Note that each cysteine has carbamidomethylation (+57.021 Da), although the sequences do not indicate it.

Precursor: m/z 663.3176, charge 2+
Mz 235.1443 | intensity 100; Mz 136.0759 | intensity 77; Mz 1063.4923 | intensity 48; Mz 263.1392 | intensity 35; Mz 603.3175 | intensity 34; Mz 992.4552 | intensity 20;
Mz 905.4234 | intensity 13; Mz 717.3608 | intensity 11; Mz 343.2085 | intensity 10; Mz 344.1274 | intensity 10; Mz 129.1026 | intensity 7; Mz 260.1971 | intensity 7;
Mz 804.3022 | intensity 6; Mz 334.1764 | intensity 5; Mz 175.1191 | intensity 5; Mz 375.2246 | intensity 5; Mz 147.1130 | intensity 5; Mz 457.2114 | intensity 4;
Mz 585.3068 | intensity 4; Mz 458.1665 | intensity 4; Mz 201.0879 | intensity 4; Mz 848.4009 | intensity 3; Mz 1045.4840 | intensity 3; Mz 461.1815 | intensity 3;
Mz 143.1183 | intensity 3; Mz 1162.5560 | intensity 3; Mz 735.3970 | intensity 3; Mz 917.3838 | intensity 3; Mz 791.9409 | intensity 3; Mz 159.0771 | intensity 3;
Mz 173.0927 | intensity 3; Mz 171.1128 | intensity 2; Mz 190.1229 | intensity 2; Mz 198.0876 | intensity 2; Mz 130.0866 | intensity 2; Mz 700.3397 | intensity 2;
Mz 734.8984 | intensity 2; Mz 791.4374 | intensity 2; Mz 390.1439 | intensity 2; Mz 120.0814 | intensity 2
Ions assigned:
* 147.1130 = y1
* 260.1971 = y2
* 375.2246 = y3
* 603.3175 = y5
* 717.3608 = y6
* 848.4009 = y7
* 905.4234 = y8
* 992.4552 = y9
* 1063.4923 = y10
* 1162.5560 = y11
* 263.1392 = b2
* 334.1764 = b3
* 129.1026 = y1-18
* 130.0866 = y1-17
* 585.3068 = y5-18
* 700.3397 = y6-17
* 1045.4840 = y10-18
* 235.1443 = a2
* 143.1183 = internal VA-28
* 159.0771 = internal AS
* 171.1128 = internal VA
* 344.1274 = internal PMD
* 390.1439 = internal SGMN
* 457.2114 = internal PMDL
* 136.0759 = imm(Y)
ID: YVASGMNPMDLK, 0.99
Modifications: none
Formula: C57H92N14O18S2
Monoisotopic mass: 1324.6155 Da
Precursor error: +3.8 ppm
Share of listed intensity explained: 88%
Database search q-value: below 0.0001

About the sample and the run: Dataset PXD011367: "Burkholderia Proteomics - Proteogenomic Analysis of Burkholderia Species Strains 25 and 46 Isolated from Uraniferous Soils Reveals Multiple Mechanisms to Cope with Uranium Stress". Source species: Burkholderia sp. H5.7(2011). Proteins were cut into peptides with trypsin. For these measurements the instrument was Q Exactive.